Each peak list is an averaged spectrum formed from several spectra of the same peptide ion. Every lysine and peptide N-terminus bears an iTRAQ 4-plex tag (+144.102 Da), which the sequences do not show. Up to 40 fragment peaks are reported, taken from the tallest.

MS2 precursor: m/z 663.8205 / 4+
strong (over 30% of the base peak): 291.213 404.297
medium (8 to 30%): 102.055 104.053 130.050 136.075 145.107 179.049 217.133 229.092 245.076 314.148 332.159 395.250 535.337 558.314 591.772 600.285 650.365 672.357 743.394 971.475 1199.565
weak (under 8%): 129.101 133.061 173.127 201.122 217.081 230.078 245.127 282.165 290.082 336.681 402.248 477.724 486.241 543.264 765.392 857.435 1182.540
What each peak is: 291.213 (y1), 404.297 (y2), 535.337 (y3), 650.365 (y4), 765.392 (y5), 282.165 (b1), 395.250 (b2), 558.314 (b3), 672.357 (b4), 336.681 (b4^2), 743.394 (b5), 857.435 (b6), 971.475 (b7), 486.241 (b7^2), 543.264 (b8^2), 1199.565 (b9), 600.285 (b9^2), 477.724 (b7-NH3^2), 1182.540 (b9-NH3), 591.772 (b9-NH3^2), 173.127 (int(SL-CO)), 201.122 (int(SL)), 217.081 (int(DE-CO)), 217.133 (int(PF-CO)), 229.092 (int(NN)), 245.076 (int(DE)), 245.127 (int(PF)), 314.148 (int(PFS-H2O)), 332.159 (int(PFS)), 102.055 (immonium E), 104.053 (immonium M), 136.075 (immonium Y), 145.107 (intact tag)
Ranking: {"HLYNANNNNPFSLDEDDMIK": 0.99}
Formula: C109[13C]6H174N30[15N]2O38S
Order not fixed by the main ion series: P10-E15

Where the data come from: Origin (species): Plasmodium falciparum. The peptide ions were fragmented by HCD.